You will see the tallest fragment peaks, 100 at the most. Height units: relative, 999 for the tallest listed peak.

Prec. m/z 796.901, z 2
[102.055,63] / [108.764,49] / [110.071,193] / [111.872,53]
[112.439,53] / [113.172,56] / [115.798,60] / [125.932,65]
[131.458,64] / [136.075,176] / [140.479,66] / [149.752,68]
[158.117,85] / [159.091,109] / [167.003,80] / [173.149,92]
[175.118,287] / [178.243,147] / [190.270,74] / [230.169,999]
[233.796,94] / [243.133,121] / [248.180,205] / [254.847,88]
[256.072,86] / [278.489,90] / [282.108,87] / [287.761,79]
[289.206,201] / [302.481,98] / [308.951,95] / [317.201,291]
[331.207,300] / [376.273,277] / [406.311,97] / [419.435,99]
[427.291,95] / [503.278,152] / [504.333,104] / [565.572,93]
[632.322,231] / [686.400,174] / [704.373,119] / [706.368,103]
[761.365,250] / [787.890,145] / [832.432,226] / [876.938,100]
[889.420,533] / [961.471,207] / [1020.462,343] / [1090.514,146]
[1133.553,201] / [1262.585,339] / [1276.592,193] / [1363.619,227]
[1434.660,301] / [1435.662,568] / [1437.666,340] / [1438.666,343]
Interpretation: (+229.16)-SWEEQMLEVGR [secure, 99%]
Molecular formula: C66[13C]4H110N17[15N]O22S
Calculated monoisotopic mass: 1591.7867 Da
Matched intensity: 50%
Bond coverage: 9 of 10
Peaks accounted for:
102.055 imm E
159.091 imm W
175.118 y1
230.169 intact tag
289.206 a1
317.201 b1
331.207 y3
503.278 b2
632.322 b3
704.373 y6
761.365 b4
787.890 parent-H2O++
832.432 y7
889.420 b5
961.471 y8
1020.462 b6
1090.514 y9
1133.553 b7
1262.585 b8
1276.592 y10

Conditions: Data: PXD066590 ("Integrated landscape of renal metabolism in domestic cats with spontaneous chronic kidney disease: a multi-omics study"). Biological source: Felis catus. Recorded for this sample: material: kidney cortex. Protein cleavage by trypsin. Which instrument? Orbitrap Fusion Lumos.